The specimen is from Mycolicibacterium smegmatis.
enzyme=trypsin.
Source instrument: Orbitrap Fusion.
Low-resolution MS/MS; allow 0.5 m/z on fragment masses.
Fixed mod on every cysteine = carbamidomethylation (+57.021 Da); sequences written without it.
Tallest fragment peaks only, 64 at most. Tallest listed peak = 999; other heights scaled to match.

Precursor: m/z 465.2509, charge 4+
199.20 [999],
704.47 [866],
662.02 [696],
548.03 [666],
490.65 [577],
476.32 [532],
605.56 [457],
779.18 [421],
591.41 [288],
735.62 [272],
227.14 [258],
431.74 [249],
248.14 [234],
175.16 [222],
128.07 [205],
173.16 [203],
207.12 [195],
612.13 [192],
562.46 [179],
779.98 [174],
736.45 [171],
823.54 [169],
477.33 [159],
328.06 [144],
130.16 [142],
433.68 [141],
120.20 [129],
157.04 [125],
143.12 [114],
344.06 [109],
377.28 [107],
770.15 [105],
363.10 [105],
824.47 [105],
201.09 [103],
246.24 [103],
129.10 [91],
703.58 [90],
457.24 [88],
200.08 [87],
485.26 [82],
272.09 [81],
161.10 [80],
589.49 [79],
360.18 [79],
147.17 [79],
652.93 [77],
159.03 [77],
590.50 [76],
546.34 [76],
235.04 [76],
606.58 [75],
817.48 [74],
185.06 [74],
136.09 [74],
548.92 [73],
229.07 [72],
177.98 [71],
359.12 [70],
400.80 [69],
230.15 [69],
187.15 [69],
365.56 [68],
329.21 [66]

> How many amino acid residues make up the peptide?
The peptide is 16 residues long.

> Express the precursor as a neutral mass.
Result 1856.974 Da; calc: (m/z − 1.00728) × 4.

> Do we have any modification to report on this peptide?
No.

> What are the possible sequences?
VTTSFIDDRPHLLTSR
How sure: 99%
Competing matches: none found

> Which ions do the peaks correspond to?
120.20	imm F
173.16	a2+
175.16	y1+
201.09	b2+
363.10	y3+
476.32	y4+
477.33	y4+ M+1
490.65	y8++ or y12+++
548.03	y9++
589.49	y5+
605.56	y10++
652.93	y11-H2O++
662.02	y11++
735.62	y12++
779.18	y13++
823.54	y7+
824.47	y7+ M+1

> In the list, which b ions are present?
b2.

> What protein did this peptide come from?
Pyruvate carboxylase (pca, I7G857), residues 439 to 454.

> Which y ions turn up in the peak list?
y1, y3, y4, y5, y7, y9, y10, y11, y12 and y13.

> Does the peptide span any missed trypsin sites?
None.